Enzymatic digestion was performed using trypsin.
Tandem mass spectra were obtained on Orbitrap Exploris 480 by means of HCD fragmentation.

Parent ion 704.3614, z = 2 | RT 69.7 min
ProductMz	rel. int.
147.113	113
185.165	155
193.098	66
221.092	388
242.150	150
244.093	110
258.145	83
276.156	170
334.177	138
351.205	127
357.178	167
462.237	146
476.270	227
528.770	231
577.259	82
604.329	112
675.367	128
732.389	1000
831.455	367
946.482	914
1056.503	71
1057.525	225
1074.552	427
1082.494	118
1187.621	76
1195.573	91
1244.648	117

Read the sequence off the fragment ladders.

Taking the precursor at m/z 704.3614 with its charge of 2+, we get a neutral mass of 1406.708 Da.

With water plus a proton (19.018) as the starting point, the y ladder from the C-terminus reads:
y1 147.113: +128.095 = K
y2 276.156: +129.043 = E
y4 476.270: +200.114 = possibly L/I + S, or T + V (order not shown)
y5 604.329: +128.059 = Q
y6 675.367: +71.038 = A
y7 732.389: +57.022 = G
y8 831.455: +99.066 = V
y9 946.482: +115.027 = D
y10 1074.552: +128.070 = Q
y11 1187.621: +113.069 = L/I
y12 1244.648: +57.027 = G
The whole peptide (MH+) lies 163.07 above the last y ion, matching Y

From the N-terminus, the b series, with one proton (1.007) as its origin:
b2 221.092: +220.085 = possibly G + Y (order not shown)
b3 334.177: +113.085 = L/I
b4 462.237: +128.060 = Q
b5 577.259: +115.022 = D

That gives YGLQDVGAQ[200.114]EK; these steps do not settle the rest. L = Leu or Ile.

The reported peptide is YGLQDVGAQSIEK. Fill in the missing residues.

The gap of 200.114 is SI, calculated 200.116.
Calculated mass 1406.704 Da; observed 1406.708 Da.

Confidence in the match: 99%
Annotated peaks: 147.11 y1; 276.16 y2; 476.27 y4; 604.33 y5; 675.37 y6; 732.39 y7; 831.46 y8; 946.48 y9; 1074.55 y10; 1187.62 y11; 1244.65 y12; 221.09 b2; 334.18 b3; 462.24 b4; 577.26 b5; 258.15 y2-H2O; 1057.53 y10-NH3; 528.77 y10-H2O++; 193.10 a2; 242.15 int LQ; 244.09 int QD; 357.18 int LQD